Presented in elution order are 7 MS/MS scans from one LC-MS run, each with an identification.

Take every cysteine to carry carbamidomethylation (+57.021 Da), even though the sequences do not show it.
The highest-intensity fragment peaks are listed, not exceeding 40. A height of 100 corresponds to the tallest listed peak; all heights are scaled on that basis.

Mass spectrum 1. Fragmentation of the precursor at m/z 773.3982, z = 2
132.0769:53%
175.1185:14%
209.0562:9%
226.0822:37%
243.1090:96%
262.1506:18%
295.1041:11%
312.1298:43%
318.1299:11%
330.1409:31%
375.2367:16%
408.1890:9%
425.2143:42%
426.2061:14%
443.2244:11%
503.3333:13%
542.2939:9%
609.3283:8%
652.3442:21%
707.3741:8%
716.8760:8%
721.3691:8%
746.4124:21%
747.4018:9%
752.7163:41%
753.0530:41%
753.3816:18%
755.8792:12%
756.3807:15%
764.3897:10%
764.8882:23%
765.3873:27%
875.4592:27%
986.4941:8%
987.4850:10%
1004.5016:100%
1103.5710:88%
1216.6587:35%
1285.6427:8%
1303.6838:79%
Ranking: {"NQSLVEENEKLSR": "firm, 99%"}
Intensity explained: 74%
Residues whose order the peaks leave open: N1-Q2, N8-E9
Labelled peaks: 175.1185 y1, 226.0822 b2-NH3, 243.1090 b2, 262.1506 y2, 312.1298 b3-H2O, 330.1409 b3, 375.2367 y3, 425.2143 b4-H2O, 443.2244 b4, 503.3333 y4, 542.2939 b5, 652.3442 y11 2+, 707.3741 y12-H2O 2+, 746.4124 y6, 764.3897 precursor-H2O 2+, 764.8882 precursor-NH3 2+, 765.3873 precursor-NH3 2+ isotope, 875.4592 y7, 986.4941 y8-H2O, 987.4850 y8-NH3, 1004.5016 y8, 1103.5710 y9, 1216.6587 y10, 1303.6838 y11

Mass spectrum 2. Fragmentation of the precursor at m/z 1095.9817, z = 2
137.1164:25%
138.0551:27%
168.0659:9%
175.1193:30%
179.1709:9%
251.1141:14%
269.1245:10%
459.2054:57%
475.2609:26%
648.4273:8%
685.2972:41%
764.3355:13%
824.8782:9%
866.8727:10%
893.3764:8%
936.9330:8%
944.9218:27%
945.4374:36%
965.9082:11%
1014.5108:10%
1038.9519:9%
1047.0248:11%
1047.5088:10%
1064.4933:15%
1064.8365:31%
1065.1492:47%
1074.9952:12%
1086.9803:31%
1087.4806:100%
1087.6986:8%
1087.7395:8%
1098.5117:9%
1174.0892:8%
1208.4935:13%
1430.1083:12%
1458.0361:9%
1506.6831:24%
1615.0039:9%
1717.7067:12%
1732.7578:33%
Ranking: {"[+42.0106]-MERPEAGGINSNECENVSR": "good, 90%"}
Intensity explained: 48%
Residues whose order the peaks leave open: M1-E2, P4-E5, A6-I9, N10-N12, C14-E15, N16-S18
Labelled peaks: 175.1193 y1, 459.2054 b3, 475.2609 y4, 685.2972 b5, 764.3355 y6, 866.8727 y16 2+, 893.3764 y7, 944.9218 y17 2+, 1086.9803 precursor-H2O 2+, 1087.4806 precursor-NH3 2+, 1208.4935 y10, 1732.7578 y16

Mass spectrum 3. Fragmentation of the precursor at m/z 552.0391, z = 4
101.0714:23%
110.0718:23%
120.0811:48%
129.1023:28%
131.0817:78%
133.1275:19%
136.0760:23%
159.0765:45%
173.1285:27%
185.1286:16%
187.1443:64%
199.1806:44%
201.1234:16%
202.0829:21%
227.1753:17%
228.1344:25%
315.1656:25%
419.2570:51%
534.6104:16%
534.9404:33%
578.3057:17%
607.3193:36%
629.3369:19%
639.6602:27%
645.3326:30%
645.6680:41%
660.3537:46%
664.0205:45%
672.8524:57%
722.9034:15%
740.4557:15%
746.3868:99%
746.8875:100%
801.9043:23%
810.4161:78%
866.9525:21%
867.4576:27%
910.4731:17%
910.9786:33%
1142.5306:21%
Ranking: {"SAINSLQFSSSKGENNLRPR": "good, 90%"}
Intensity explained: 65%
Residues whose order the peaks leave open: S1-A2, I3-N4, S10-R18, P19-R20
Labelled peaks: 101.0714 immonium Q, 120.0811 immonium F, 131.0817 a2, 159.0765 b2, 173.1285 int. SL-CO, 185.1286 int. AI, 201.1234 int. SL, 202.0829 int. NS, 228.1344 int. IN, 315.1656 int. INS, 578.3057 y15 3+, 607.3193 y16 3+, 629.3369 y11 2+, 645.3326 b18 3+, 645.6680 b18 3+ isotope, 672.8524 y12 2+, 746.3868 y13 2+, 746.8875 y13 2+ isotope, 801.9043 y14-NH3 2+, 810.4161 y14 2+, 866.9525 y15 2+, 867.4576 y15 2+ isotope, 910.4731 y16 2+, 910.9786 y16 2+ isotope

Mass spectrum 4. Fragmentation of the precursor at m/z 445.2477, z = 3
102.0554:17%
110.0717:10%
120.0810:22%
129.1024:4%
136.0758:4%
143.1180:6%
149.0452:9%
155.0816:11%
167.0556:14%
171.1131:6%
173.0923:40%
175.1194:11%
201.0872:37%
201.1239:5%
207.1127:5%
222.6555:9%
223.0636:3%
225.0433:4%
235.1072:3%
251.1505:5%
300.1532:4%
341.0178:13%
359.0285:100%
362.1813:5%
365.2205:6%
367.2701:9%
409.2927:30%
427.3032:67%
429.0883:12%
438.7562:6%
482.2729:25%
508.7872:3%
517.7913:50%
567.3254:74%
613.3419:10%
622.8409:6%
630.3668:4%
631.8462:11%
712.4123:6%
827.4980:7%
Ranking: {"AEVASFVADRLR": "firm, 99%"}
Intensity explained: 54%
Residues whose order the peaks leave open: A8-D9, R10-L11
Labelled peaks: 102.0554 immonium E, 120.0810 immonium F, 143.1180 int. VA-CO, 171.1131 int. VA, 173.0923 a2, 175.1194 y1, 201.0872 b2, 207.1127 int. SF-CO, 222.6555 y3 2+, 235.1072 int. SF, 300.1532 b3, 365.2205 y6 2+, 438.7562 y7 2+, 482.2729 y8 2+, 508.7872 y9-H2O 2+, 517.7913 y9 2+, 567.3254 y10 2+, 613.3419 y5-NH3, 622.8409 y11-H2O 2+, 630.3668 y5, 631.8462 y11 2+, 712.4123 y6-NH3

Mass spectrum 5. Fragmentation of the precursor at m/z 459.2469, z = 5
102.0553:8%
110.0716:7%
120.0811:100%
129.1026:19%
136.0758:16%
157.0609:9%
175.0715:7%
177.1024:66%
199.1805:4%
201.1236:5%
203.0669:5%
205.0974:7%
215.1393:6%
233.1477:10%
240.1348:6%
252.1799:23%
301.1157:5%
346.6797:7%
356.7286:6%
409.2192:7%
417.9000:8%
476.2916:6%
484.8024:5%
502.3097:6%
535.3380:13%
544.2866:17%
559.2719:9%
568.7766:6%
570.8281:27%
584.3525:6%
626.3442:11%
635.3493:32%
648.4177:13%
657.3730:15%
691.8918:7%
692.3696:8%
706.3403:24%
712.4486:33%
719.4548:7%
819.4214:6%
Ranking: {"GFSDKLDFLEGDQKPLAQRK": "good, 90%"}
Intensity explained: 60%
Residues whose order the peaks leave open: G1-F2, S3-F8, G11-D12, Q13-K14, P15-L16, A17-K20
Labelled peaks: 102.0553 immonium E, 120.0811 immonium F, 129.1026 y1-H2O, 175.0715 int. SD-CO, 177.1024 a2, 203.0669 int. SD, 205.0974 b2, 301.1157 int. GDQ, 356.7286 y6 2+, 476.2916 y8-NH3 2+, 484.8024 y8 2+, 502.3097 y4, 570.8281 y10 2+, 626.3442 y11-H2O 2+, 635.3493 y11 2+, 691.8918 y12 2+, 712.4486 y6

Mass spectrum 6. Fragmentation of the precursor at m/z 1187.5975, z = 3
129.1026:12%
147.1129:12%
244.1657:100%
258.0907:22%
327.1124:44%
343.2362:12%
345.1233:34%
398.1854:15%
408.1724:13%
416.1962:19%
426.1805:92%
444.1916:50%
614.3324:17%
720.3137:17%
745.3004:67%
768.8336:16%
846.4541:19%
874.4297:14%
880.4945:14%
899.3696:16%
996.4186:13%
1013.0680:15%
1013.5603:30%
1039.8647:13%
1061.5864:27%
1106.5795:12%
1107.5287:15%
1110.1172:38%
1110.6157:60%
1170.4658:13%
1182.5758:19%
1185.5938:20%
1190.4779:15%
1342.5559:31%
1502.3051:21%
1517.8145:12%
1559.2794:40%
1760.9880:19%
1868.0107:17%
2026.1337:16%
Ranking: {"CPSVPTTENSDPGPPPPAPTLVINEKDMYLVPK": "good, 90%"}
Intensity explained: 60%
Residues whose order the peaks leave open: C1-P2, P5-G13, P16-A18, P19-L30
Labelled peaks: 129.1026 y1-H2O, 147.1129 y1, 244.1657 y2, 258.0907 b2, 327.1124 b3-H2O, 343.2362 y3, 345.1233 b3, 416.1962 a4, 426.1805 b4-H2O, 444.1916 b4, 880.4945 y15 2+, 1013.0680 y18 2+, 1061.5864 y19 2+, 1110.1172 y20 2+, 1110.6157 y20 2+ isotope, 1170.4658 b11-H2O, 1342.5559 b13, 1559.2794 y29 2+

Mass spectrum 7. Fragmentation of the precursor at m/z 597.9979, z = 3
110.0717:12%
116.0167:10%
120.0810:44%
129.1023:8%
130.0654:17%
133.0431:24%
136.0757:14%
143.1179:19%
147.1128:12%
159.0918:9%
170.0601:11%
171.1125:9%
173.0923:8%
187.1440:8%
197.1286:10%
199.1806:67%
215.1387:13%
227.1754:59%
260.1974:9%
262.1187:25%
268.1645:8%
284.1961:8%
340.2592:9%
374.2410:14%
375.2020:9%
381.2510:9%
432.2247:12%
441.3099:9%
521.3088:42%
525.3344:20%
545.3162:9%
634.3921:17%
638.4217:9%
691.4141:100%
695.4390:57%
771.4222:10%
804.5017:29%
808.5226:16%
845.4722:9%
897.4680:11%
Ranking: {"LLLTASGDGCLGIFNIK": "firm, 99%"}
Intensity explained: 72%
Residues whose order the peaks leave open: A5-D8, G9-C10
Labelled peaks: 120.0810 immonium F, 129.1023 y1-H2O, 133.0431 immonium C(cam), 143.1179 int. LG-CO, 147.1128 y1, 171.1125 int. LG, 173.0923 int. TA, 187.1440 int. LT-CO, 197.1286 int. LT-H2O, 199.1806 a2, 215.1387 int. LT, 227.1754 b2, 260.1974 y2, 262.1187 int. FN, 284.1961 int. LGI, 340.2592 b3, 374.2410 y3, 375.2020 int. IFN, 432.2247 int. GIFN, 441.3099 b4, 521.3088 y4, 634.3921 y5, 691.4141 y6, 771.4222 b8, 804.5017 y7

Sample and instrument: The sample under study is from Homo sapiens. Experimental condition: extract: whole proteome; method: triplex SILAC (light/medium/heavy), basic reversed-phase fractionation, Q Exactive; silac mix: light DMSO, medium lenalidomide 1 uM, heavy lenalidomide 10 uM; fraction: 09. Digestion enzyme: trypsin. Method used for fragmentation: HCD.